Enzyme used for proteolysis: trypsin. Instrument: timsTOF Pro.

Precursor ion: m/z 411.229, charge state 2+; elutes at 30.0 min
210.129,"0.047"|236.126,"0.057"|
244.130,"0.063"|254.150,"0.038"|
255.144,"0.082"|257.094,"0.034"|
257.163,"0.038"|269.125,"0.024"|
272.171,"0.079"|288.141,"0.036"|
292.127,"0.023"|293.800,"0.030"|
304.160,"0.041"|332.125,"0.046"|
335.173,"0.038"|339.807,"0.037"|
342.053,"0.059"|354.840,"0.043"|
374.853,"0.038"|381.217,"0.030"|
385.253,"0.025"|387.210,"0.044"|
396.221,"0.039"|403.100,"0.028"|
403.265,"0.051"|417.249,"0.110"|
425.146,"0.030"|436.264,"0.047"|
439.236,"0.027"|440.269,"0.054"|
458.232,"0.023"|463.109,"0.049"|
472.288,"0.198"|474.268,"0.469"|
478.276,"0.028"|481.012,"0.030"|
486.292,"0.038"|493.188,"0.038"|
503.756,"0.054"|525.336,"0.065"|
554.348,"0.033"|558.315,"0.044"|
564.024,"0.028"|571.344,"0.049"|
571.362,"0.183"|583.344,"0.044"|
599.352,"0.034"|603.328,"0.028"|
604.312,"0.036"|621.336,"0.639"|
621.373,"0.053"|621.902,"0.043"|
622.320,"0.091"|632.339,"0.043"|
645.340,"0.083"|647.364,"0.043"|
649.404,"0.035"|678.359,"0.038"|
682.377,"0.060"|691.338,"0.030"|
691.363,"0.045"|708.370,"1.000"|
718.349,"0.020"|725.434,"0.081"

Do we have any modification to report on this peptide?
No, nothing to report.

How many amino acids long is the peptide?
A total of 7 residues.

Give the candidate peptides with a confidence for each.
LSFGIER, 0.99

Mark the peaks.
292.127 (internal SFG), 304.160 (y2), 417.249 (y3), 474.268 (y4), 603.328 (y5-H2O), 604.312 (y5-NH3), 621.336 (y5), 691.338 (y6-NH3), 708.370 (y6)

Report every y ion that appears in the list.
y2, y3, y4, y5 and y6.

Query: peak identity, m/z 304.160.
For m/z 304.160, the assignment is y2: the last 2 residues (ER), charge 1+.

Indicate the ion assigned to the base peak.
The peak at m/z 708.370 comes from y6, that is, the last 6 residues (SFGIER), charge 1+.

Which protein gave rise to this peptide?
Membrane-anchored protein (BruAb1_0909, Q57DL0), residues 133 to 139.